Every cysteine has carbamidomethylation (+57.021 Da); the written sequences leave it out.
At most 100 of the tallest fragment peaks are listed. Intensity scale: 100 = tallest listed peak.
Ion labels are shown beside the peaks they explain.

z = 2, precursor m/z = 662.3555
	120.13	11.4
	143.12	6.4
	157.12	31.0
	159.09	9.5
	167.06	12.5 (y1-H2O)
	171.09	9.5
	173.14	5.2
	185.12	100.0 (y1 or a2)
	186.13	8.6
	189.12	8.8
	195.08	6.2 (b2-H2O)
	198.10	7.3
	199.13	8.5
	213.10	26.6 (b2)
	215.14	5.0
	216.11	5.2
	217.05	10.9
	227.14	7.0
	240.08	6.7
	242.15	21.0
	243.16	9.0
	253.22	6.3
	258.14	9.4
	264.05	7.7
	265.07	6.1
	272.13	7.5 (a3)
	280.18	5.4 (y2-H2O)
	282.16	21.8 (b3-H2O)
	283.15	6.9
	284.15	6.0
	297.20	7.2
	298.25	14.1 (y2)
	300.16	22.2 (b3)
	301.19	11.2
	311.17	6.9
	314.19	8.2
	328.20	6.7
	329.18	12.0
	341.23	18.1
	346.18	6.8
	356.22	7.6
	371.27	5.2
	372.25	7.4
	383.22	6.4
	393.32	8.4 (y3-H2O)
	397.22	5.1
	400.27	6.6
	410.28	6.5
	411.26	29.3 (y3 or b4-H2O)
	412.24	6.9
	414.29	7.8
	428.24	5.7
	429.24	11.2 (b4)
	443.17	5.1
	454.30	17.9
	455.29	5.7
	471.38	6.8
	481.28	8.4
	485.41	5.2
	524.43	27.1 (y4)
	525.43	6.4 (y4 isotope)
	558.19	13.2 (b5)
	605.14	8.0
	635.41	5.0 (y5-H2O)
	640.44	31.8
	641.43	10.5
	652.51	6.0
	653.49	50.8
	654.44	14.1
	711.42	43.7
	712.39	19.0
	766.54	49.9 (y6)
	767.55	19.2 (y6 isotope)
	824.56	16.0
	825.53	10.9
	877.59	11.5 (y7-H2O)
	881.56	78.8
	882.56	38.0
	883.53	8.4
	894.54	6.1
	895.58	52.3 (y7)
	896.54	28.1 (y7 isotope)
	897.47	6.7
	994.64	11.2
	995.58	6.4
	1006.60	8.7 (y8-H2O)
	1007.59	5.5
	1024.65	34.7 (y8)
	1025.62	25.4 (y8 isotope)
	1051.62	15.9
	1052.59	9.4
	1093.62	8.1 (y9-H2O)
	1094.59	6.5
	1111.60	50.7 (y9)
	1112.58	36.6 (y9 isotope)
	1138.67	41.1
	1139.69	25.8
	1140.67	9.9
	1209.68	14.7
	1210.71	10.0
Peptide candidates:
#1 DPSEEIEILLR[Label:13C(6)15N(4)] (prob. 0.99)
Modifications: a heavy SILAC label on R11
Elemental formula: C51[13C]6H96N10[15N]4O21
Precursor mass error: +0.6 ppm
Share of listed intensity explained: 41%
Observed mass: 1322.696 Da
Stretches of unproven order: D1-P2, I6-E7, L10-R11

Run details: The sample material stems from Homo sapiens. The peptides were measured on Orbitrap Fusion. Fragment tolerance: 0.5 m/z.